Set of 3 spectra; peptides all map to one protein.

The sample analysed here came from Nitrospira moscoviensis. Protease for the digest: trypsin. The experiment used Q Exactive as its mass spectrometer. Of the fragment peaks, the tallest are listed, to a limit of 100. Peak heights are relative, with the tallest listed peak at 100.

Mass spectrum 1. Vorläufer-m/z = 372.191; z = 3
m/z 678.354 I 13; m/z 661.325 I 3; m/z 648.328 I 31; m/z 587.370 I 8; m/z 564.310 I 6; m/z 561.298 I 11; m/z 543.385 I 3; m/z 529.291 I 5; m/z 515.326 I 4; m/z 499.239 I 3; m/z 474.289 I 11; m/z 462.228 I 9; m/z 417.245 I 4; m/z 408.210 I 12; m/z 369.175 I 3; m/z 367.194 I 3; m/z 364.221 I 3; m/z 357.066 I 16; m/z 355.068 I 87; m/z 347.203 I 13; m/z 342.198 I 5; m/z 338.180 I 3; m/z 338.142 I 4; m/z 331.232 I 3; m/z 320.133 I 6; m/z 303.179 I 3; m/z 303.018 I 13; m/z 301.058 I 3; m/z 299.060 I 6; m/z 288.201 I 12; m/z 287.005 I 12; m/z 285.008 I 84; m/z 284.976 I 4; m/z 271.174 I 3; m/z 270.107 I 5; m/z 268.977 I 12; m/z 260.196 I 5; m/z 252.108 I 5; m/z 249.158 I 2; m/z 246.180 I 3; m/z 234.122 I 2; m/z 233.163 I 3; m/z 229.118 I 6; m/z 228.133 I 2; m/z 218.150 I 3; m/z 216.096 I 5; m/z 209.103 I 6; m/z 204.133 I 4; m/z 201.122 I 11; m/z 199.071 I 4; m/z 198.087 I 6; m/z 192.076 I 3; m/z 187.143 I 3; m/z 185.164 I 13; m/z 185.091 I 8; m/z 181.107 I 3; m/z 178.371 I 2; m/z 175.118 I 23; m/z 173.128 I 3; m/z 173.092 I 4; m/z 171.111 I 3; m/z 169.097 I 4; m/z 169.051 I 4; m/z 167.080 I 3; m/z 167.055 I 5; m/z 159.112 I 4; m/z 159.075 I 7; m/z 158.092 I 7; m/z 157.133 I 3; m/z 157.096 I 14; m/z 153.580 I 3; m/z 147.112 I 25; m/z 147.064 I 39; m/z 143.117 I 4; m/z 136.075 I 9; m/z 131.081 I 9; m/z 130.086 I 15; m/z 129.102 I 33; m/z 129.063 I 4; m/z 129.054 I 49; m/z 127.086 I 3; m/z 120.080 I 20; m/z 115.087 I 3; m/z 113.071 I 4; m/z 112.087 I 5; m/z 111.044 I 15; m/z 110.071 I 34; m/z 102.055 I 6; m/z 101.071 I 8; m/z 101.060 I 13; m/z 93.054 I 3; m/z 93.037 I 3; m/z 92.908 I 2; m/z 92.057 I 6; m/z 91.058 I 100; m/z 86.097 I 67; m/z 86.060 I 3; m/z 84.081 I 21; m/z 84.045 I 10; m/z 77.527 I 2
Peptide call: VEAHNFEIR 99%
Ions assigned: {"175.118": "y1", "288.201": "y2", "417.245": "y3", "564.310": "y4", "678.354": "y5", "408.210": "y6^2", "229.118": "b2", "158.092": "y1-17", "271.174": "y2-17", "661.325": "y5-17", "499.239": "y8-18^2", "201.122": "a2", "84.045": "imm(E-18)", "86.097": "imm(L/I)", "102.055": "imm(E)", "110.071": "imm(H)", "112.087": "imm(R-17)", "120.080": "imm(F)"}

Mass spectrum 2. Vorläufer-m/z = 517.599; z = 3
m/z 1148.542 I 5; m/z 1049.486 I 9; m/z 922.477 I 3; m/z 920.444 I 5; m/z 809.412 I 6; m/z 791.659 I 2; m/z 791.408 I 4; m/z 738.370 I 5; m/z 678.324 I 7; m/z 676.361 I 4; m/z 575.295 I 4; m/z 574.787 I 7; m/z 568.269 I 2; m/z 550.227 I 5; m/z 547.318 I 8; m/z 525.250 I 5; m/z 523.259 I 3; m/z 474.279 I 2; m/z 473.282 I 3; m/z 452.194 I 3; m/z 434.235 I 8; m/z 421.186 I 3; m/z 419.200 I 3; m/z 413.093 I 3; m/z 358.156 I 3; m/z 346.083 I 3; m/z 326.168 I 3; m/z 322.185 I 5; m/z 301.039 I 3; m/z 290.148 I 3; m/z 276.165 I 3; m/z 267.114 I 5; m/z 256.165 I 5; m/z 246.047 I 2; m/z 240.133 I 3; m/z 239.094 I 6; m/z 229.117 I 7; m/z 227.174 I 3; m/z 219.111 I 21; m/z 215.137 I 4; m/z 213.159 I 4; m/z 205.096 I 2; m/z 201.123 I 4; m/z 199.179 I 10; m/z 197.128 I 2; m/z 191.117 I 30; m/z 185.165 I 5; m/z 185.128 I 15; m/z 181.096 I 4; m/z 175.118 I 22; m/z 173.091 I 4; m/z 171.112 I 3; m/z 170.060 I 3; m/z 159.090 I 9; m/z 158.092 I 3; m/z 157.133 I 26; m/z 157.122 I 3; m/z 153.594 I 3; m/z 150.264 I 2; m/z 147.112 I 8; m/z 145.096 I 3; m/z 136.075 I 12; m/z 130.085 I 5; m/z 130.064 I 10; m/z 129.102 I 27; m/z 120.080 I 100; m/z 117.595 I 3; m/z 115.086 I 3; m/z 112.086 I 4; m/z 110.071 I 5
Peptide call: FAAIVEEIKEC(cam)NK 99%
Ions assigned: {"147.112": "y1", "421.186": "y3", "550.227": "y4", "678.324": "y5", "791.408": "y6", "920.444": "y7", "1049.486": "y8", "525.250": "y8^2", "1148.542": "y9", "574.787": "y9^2", "219.111": "b2", "290.148": "b3", "129.102": "y1-18", "130.085": "y1-17", "191.117": "a2", "157.133": "int(AI-28)", "185.128": "int(AI)", "185.165": "int(IV-28)", "201.123": "int(VE-28)", "213.159": "int(IV)", "229.117": "int(VE)", "256.165": "int(AAI)", "120.080": "imm(F)"}

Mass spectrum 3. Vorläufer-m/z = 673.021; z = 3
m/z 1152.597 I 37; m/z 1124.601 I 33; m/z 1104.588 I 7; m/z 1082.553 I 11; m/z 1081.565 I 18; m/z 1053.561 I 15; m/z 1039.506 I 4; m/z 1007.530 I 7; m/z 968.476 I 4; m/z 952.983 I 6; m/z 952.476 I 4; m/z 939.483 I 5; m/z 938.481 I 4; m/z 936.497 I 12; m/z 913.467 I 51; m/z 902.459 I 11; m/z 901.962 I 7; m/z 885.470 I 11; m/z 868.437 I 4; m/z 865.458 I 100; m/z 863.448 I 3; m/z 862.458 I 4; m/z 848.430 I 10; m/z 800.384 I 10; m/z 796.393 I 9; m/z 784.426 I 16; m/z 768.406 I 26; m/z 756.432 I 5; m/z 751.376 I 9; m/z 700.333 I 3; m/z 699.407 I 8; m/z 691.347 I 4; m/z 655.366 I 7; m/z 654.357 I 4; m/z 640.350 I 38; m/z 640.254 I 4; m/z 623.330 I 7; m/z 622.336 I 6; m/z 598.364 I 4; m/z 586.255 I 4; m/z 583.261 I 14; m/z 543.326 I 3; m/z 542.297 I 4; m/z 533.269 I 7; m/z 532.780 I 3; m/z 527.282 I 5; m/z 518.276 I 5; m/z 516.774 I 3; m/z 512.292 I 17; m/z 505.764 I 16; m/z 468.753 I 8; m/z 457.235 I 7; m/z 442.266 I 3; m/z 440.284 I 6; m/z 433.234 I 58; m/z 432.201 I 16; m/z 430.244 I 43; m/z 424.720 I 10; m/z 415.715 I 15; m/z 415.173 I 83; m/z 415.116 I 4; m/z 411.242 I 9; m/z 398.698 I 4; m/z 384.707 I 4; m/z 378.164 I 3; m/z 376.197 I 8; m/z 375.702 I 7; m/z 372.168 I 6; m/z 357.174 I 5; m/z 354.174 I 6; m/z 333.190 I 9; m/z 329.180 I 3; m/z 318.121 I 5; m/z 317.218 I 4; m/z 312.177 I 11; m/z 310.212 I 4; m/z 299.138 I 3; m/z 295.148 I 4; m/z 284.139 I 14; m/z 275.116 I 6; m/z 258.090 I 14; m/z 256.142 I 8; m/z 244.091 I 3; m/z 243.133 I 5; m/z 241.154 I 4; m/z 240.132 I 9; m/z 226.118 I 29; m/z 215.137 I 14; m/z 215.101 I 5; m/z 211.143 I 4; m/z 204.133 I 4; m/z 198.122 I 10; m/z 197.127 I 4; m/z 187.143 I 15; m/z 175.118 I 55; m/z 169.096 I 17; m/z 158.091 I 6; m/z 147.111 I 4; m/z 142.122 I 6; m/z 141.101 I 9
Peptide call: LTLNRGEEPAAPQQTVHR 99%
Ions assigned: {"175.118": "y1", "312.177": "y2", "411.242": "y3", "512.292": "y4", "640.350": "y5", "768.406": "y6", "384.707": "y6^2", "865.458": "y7", "433.234": "y7^2", "936.497": "y8", "468.753": "y8^2", "1007.530": "y9", "1104.588": "y10", "901.962": "y16^2", "952.476": "y17^2", "215.137": "b2", "442.266": "b4", "598.364": "b5", "784.426": "b7", "913.467": "b8", "457.235": "b8^2", "505.764": "b9^2", "1081.565": "b10", "1152.597": "b11", "158.091": "y1-17", "295.148": "y2-17", "622.336": "y5-18", "623.330": "y5-17", "751.376": "y6-17", "375.702": "y6-18^2", "376.197": "y6-17^2", "848.430": "y7-17", "424.720": "y7-17^2", "197.127": "b2-18", "310.212": "b3-18", "187.143": "a2", "756.432": "a7", "885.470": "a8", "1053.561": "a10", "1124.601": "a11", "141.101": "int(PA-28)", "169.096": "int(PA)", "198.122": "int(PQ-28)", "226.118": "int(PQ)", "240.132": "int(PAA)", "329.180": "int(TLN)", "354.174": "int(PQQ)", "691.347": "int(PQQTVH)", "902.459": "y16^2+i", "952.983": "y17^2+i"}

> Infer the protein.
Protein translocase subunit SecA (secA, A0A0K2G7Q5).

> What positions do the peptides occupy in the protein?
FAAIVEEIKECNK (436-448), VEAHNFEIR (643-651), LTLNRGEEPAAPQQTVHR (865-882).

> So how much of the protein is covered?
Coverage 4% (40/907 residues).